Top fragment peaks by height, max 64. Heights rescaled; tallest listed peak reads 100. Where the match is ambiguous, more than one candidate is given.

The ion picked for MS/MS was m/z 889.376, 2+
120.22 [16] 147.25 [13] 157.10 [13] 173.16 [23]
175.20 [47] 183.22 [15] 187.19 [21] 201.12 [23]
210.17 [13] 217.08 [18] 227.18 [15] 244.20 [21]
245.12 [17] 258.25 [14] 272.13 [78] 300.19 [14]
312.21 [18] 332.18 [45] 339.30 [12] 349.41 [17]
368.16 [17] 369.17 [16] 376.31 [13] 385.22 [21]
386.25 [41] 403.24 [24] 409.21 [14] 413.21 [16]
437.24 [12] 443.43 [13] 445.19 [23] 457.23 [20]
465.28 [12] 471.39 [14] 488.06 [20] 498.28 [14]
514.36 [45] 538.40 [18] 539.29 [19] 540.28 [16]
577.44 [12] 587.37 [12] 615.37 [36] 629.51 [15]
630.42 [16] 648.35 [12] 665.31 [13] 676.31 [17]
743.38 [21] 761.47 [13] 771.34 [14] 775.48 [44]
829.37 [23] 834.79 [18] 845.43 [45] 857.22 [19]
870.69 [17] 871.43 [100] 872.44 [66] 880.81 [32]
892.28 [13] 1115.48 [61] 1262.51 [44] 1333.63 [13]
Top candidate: LSEDAFD[Dehydrated]DQC[Carbamidomethyl]TGANPR
Assignment confidence: uncertain
Alternative assignments: LSEDAFDD[Dehydrated]QC[Carbamidomethyl]TGANPR (uncertain)
Positional isomers that this scan does not fully resolve.
Fragment ions (best match): 272.13 y2; 1115.48 y10; 175.20 y1; 514.36 y5; 775.48 y7; 1262.51 y11; 386.25 y3; 615.37 y6; 880.81 parent-H2O^2+; 201.12 b2; 173.16 a2; 445.19 b4; 457.23 y4; 312.21 b3-H2O; 368.16 y3-H2O; 120.22 imm F; 183.22 b2-H2O; 498.28 b5-H2O; 157.10 y1-H2O; 1333.63 y12

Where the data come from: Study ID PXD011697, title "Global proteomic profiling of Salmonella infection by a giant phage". Experimental condition: organism: Salmonella enterica serovar Typhimurium; material: cells; medium: M9CA medium with glucose. The proteins underwent trypsin digestion. The experiment used Orbitrap Fusion Lumos as its mass spectrometer. MS2 resolution: low (0.5 m/z tolerance).